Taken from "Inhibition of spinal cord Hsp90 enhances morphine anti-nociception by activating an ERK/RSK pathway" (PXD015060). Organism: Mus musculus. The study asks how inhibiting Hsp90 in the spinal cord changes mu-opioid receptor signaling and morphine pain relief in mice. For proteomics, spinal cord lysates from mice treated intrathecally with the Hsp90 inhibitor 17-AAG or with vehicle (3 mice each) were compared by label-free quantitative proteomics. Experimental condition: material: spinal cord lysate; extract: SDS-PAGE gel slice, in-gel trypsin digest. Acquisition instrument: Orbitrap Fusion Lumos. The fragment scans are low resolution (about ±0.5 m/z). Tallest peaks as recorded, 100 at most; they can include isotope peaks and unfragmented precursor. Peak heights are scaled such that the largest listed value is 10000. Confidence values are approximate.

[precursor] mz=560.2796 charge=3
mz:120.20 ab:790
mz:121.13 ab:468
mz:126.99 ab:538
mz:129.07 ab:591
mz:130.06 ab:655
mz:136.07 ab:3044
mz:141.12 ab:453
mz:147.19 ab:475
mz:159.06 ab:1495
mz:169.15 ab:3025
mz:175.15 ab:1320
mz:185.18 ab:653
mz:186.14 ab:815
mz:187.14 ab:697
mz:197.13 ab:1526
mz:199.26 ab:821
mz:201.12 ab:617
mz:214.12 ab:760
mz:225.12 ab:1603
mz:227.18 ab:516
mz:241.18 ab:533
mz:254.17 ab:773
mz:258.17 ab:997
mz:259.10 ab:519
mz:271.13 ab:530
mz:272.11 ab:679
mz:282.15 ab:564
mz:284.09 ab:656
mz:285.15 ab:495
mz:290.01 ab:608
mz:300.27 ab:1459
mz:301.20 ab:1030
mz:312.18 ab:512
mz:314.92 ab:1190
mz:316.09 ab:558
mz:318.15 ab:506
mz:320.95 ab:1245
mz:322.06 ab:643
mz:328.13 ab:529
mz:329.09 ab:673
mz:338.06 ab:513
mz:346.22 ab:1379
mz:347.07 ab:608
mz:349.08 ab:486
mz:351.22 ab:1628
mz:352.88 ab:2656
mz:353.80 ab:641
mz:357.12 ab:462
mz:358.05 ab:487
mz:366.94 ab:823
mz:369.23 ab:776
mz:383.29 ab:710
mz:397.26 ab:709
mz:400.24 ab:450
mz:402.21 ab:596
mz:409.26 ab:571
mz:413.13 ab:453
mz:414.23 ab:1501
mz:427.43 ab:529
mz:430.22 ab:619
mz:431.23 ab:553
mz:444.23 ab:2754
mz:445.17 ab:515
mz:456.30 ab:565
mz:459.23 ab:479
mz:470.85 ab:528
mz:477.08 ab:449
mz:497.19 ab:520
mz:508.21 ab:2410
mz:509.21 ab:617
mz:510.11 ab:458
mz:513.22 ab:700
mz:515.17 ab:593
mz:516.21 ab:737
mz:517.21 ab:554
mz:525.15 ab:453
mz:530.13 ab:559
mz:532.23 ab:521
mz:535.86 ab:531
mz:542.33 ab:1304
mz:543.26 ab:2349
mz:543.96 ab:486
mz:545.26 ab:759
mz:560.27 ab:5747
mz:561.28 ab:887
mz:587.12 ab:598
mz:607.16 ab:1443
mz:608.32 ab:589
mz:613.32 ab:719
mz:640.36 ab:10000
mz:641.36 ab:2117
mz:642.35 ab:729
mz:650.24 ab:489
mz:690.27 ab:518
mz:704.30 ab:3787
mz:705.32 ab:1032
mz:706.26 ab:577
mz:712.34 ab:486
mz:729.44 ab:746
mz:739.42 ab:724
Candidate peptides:
#1 LWNVDTFVPVGEM(ox)R (99%)
Modified residues: oxidation on M13
Theoretical neutral mass: 1677.8185 Da
Matched intensity: 19%
Species: Mus musculus
Ions assigned: 175.15 y1, 508.21 y4, 607.16 y5, 704.30 y6, 352.88 y6^2, 300.27 b2, 414.23 b3, 513.22 b4, 729.44 b6, 159.06 immonium W, 509.21 y4+i, 608.32 y5+i, 705.32 y6+i